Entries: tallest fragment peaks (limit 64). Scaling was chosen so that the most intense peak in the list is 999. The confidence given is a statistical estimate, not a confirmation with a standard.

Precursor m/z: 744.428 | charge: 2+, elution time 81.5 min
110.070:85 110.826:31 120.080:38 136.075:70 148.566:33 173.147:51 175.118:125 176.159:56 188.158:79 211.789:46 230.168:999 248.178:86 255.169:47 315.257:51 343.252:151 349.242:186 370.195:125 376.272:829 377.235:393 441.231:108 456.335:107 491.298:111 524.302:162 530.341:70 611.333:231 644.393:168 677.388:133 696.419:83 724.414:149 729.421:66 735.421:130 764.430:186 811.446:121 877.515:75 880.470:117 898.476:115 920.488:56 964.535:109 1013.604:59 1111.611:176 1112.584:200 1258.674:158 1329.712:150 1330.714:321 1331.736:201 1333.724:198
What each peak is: 230.168 [intact tag], 376.272 [y1], 377.235 [b1], 611.333 [b3], 1112.584 [b8], 764.430 [y5], 349.242 [a1], 1111.611 [y8], 524.302 [b2], 724.414 [b4], 677.388 [y4], 735.421 [p-H2O 2+], 811.446 [b5], 880.470 [b6-H2O], 898.476 [b6], 491.298 [y2], 964.535 [y7], 696.419 [a4], 877.515 [y6], 120.080 [immonium F]
Assignment: [TMT6plex]-FFSLSSVDK[TMT6plex] 0.99
PTMs: a TMT 6/10/11-plex tag on the N-terminus and a TMT 6/10/11-plex tag on K9
Bonds covered: 8 of 8
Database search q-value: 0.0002
Precursor neutral mass: 1486.841 Da
Order not shown by the fragments: none

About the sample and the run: Organisms in this study: Homo sapiens and Mus musculus. Sample details: method: TMT isobaric labelling, high pH reversed-phase fractionation, nanoLC-MS/MS DDA; fraction: fraction 7. Cleavage enzyme: trypsin. The method of fragmentation was HCD.